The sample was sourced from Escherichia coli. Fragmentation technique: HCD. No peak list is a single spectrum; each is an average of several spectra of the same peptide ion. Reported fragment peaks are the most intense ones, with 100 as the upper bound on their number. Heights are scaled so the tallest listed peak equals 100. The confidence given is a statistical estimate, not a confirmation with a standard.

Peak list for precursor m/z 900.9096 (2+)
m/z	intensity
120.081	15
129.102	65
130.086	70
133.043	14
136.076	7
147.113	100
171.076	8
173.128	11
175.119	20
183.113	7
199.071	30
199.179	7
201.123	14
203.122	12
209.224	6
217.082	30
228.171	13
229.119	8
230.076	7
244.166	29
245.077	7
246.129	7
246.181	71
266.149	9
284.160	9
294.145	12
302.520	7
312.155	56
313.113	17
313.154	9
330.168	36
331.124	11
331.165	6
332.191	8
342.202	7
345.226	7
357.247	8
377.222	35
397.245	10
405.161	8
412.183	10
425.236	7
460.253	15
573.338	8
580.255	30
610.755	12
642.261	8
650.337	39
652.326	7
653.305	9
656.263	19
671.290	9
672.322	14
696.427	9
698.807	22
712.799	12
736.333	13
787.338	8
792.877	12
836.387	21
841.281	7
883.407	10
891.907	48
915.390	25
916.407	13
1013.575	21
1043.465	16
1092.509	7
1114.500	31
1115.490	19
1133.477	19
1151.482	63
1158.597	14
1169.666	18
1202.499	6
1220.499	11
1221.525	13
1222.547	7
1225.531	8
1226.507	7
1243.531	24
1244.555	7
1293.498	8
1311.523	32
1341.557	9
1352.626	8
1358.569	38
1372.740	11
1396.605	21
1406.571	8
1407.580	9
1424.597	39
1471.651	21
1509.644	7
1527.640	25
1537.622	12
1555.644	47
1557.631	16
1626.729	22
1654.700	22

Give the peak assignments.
{"147.113": "y1 +K", "246.181": "y2 +V", "377.222": "y3 +M", "650.337": "y5 +C[Carbamidomethyl]L", "787.338": "y6 +D[Cation:Na]", "1043.465": "y9 +QGA", "1114.500": "y10 +A", "1243.531": "y11 +E", "1358.569": "y12 +D", "1471.651": "y13 +L", "736.333": "y13^2", "792.877": "y14^2 +L", "836.387": "y15^2 +S", "217.082": "b2 +ES", "330.168": "b3 +L", "1151.482": "b11", "1311.523": "b12 +C[Carbamidomethyl]", "1424.597": "b13 +L", "1555.644": "b14 +M", "1654.700": "b15 +V", "129.102": "y1-18", "130.086": "y1-17", "228.171": "y2-18", "1225.531": "y11-18", "1226.507": "y11-17", "1341.557": "y12-17", "199.071": "b2-18", "312.155": "b3-18", "425.236": "b4-18", "1133.477": "b11-18", "1293.498": "b12-18", "1407.580": "b13-17", "1537.622": "b14-18", "1396.605": "a13", "1527.640": "a14", "1626.729": "a15", "891.907": "precursor-18^2", "173.128": "int(SL-28)", "183.113": "int(SL-18)", "201.123": "int(SL)", "229.119": "int(LD)", "245.077": "int(DE)", "342.202": "int(LLD)", "405.161": "int(C[Carbamidomethyl]LM)", "133.043": "imm C(cam)", "313.154": "b3-18 M+1", "1115.490": "y10 M+1", "1244.555": "y11 M+1"}

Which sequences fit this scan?
#1 ESLLDEAQGADC[Carbamidomethyl]LMVK + a sodium ion in place of a proton (+21.982 Da) (site open), confident, 99%

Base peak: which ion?
m/z 147.113 represents y1, namely the last residue (K), charge 1+.

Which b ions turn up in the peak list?
b2, b3, b11, b12, b13, b14 and b15.

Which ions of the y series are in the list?
y1, y2, y3, y5, y6, y9, y10, y11, y12, y13, y14 and y15.